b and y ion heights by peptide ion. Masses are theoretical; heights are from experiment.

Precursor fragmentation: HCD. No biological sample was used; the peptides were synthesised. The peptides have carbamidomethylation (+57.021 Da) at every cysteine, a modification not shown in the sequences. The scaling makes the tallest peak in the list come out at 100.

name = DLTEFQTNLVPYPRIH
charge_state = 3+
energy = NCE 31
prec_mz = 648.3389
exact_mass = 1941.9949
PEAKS
156.08  10% = y1; 229.12  19% = b2; 330.17  6% = b3
391.72  14% = y6^2; 459.21  3% = b4; 522.31  19% = y4
606.28  2% = b5; 685.38  4% = y5; 734.34  2% = b6
742.90  2% = y12^2; 782.43  100% = y6; 807.43  1% = y13^2
835.38  2% = b7; 857.95  2% = y14^2; 881.50  8% = y7
949.43  2% = b8; 994.58  2% = y8; 1062.51  3% = b9
1108.63  2% = y9; 1209.67  3% = y10

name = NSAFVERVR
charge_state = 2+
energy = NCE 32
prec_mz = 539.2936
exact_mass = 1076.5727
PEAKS
175.12  82% = y1; 202.08  100% = b2; 273.12  61% = b3
274.19  21% = y2; 329.70  6% = y5^2; 403.24  22% = y6^2
420.19  22% = b4; 430.29  33% = y3; 438.76  32% = y7^2
482.27  53% = y8^2; 519.26  5% = b5; 559.33  19% = y4
648.30  3% = b6; 658.40  27% = y5; 804.40  28% = b7
805.47  35% = y6; 876.51  29% = y7; 903.47  22% = b8
963.54  5% = y8

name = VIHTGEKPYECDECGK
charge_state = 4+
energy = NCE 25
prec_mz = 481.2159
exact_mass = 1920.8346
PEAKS
147.11  15% = y1; 204.13  28% = y2; 213.16  7% = b2
350.22  22% = b3; 364.16  80% = y3; 384.64  22% = y6^2
385.53  24% = b10^3; 438.88  6% = b11^3; 477.22  61% = b12^3
493.21  64% = y4; 513.27  25% = b9^2; 524.88  6% = y13^3
570.57  37% = y14^3; 577.80  89% = b10^2; 579.22  6% = y9^2
608.26  100% = y15^3; 637.33  12% = b6; 657.81  24% = b11^2
715.32  58% = b12^2; 736.30  12% = y12^2; 768.27  30% = y6
779.85  14% = b13^2; 786.82  41% = y13^2

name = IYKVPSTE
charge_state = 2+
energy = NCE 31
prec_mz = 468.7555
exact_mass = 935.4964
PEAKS
148.06  28% = y1; 249.11  23% = y2; 433.19  100% = y4
504.32  20% = b4; 532.26  11% = y5; 660.36  35% = y6
823.42  29% = y7

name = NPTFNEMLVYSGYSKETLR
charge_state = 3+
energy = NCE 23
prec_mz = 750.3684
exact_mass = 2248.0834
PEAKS
175.12  2% = y1; 212.10  28% = b2; 313.15  12% = b3
460.22  4% = b4; 477.26  4% = y8^2; 518.29  4% = y4
520.77  10% = y9^2; 602.30  42% = y10^2; 651.84  26% = y11^2
703.30  4% = b6; 708.38  36% = y12^2; 773.90  30% = y13^2
838.42  26% = y14^2; 895.44  100% = y15^2; 947.43  4% = b8
953.51  10% = y8; 968.98  74% = y16^2; 1019.50  42% = y17^2
1040.54  12% = y9; 1203.60  12% = y10

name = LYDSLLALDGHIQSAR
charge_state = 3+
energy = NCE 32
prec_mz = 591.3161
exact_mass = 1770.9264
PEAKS
175.12  14% = y1; 246.16  6% = y2; 277.15  42% = b2
333.19  24% = y3; 356.20  13% = y6^2; 384.71  25% = y7^2
392.18  23% = b3; 442.22  30% = y8^2; 479.21  15% = b4
498.76  58% = y9^2; 534.28  100% = y10^2; 574.33  45% = y5
590.83  94% = y11^2; 592.30  7% = b5; 647.37  20% = y12^2
690.88  26% = y13^2; 705.38  1% = b6; 711.39  23% = y6
748.40  52% = y14^2; 768.41  76% = y7; 829.93  13% = y15^2
883.44  92% = y8; 996.52  71% = y9; 1067.56  87% = y10
1180.64  25% = y11; 1293.73  2% = y12

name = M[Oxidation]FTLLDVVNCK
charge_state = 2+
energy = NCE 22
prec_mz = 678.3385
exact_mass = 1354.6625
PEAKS
147.11  4% = y1; 295.11  100% = b2; 307.14  13% = y2
396.16  43% = b3; 421.19  46% = y3; 509.24  23% = b4
520.25  34% = y4; 531.29  3% = y9^2; 619.32  23% = y5
622.33  29% = b5; 734.35  92% = y6; 737.35  13% = b6
836.42  12% = b7; 847.43  86% = y7; 935.49  13% = b8
960.52  62% = y8; 1049.53  4% = b9; 1061.57  88% = y9
1208.63  8% = y10; 1209.56  3% = b10

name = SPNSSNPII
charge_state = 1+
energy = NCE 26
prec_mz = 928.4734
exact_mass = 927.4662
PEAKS
299.14  8% = b3; 342.24  38% = y3; 386.17  20% = b4
456.28  20% = y4; 473.20  8% = b5; 587.24  100% = b6
684.29  13% = b7; 744.39  4% = y7; 797.38  47% = b8

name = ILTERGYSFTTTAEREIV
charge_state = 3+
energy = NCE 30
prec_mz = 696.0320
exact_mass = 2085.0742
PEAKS
118.09  34% = y1; 227.18  38% = b2; 231.17  9% = y2
328.22  3% = b3; 409.22  5% = y7^2; 459.75  3% = y8^2
460.75  5% = b8^2; 516.31  16% = y4; 534.28  3% = b9^2
584.80  11% = b10^2; 645.36  57% = y5; 716.39  92% = y6
817.44  100% = y7; 833.45  18% = b7; 863.94  9% = b15^2
879.94  4% = y15^2; 918.49  81% = y8; 920.48  51% = b8
928.46  93% = b16^2; 930.46  92% = y16^2; 985.00  30% = b17^2
987.00  21% = y17^2; 1019.54  32% = y9; 1067.55  39% = b9
1166.61  3% = y10; 1168.60  19% = b10; 1253.64  3% = y11
1269.65  5% = b11